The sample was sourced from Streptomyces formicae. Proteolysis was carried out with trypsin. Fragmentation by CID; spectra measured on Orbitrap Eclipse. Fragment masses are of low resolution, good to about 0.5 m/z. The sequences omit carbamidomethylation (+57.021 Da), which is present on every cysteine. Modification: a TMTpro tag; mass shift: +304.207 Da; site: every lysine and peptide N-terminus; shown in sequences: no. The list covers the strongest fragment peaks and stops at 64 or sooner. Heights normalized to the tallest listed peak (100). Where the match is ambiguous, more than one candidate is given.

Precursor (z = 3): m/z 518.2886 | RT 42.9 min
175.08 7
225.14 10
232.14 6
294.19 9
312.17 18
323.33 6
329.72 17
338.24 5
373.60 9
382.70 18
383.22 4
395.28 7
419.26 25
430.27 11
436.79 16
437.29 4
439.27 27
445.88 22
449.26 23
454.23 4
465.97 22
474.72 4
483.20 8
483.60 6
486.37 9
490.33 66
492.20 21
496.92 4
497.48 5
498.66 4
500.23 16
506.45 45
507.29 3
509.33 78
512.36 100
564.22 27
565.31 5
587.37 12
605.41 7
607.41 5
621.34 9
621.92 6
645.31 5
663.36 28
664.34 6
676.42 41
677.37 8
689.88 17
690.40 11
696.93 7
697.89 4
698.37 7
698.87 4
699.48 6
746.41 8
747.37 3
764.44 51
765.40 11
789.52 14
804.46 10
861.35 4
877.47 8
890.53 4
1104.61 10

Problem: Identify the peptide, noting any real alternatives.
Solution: GGVSAITVDHHR (prob. 0.99)

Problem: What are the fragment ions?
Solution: y1 (175.08), y3^2+ (225.14), y2-H2O (294.19), y2 (312.17), y6^2+ (382.70), b6^2+ (395.28), b2 (419.26), y7-H2O^2+ (430.27), b7-H2O^2+ (436.79), y7^2+ (439.27), b7^2+ (445.88), y3 (449.26), y8-H2O^2+ (465.97), y8^2+ (474.72), b8-H2O^2+ (486.37), a3 (490.33), y9-H2O^2+ (509.33), p-H2O^3+ (512.36), y4 (564.22), y4 iso1 (565.31), b4-H2O or y11-H2O^2+ (587.37), b4 (605.41), b10^2+ (621.34), y5-H2O (645.31), y5 (663.36), y5 iso1 (664.34), b5 (676.42), b5 iso1 (677.37), b11^2+ (689.88), y6-H2O (746.41), y6 (764.44), y6 iso1 (765.40), b6 (789.52), y7 (877.47), b7 (890.53), b9 (1104.61)

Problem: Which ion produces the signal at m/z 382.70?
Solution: Ion y6^2+ is the peak at m/z 382.70: the last 6 residues (TVDHHR), charge 2+.

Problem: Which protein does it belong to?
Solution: Putative secreted protein (KY5_2375, A0A291Q7C2), residues 63 to 74.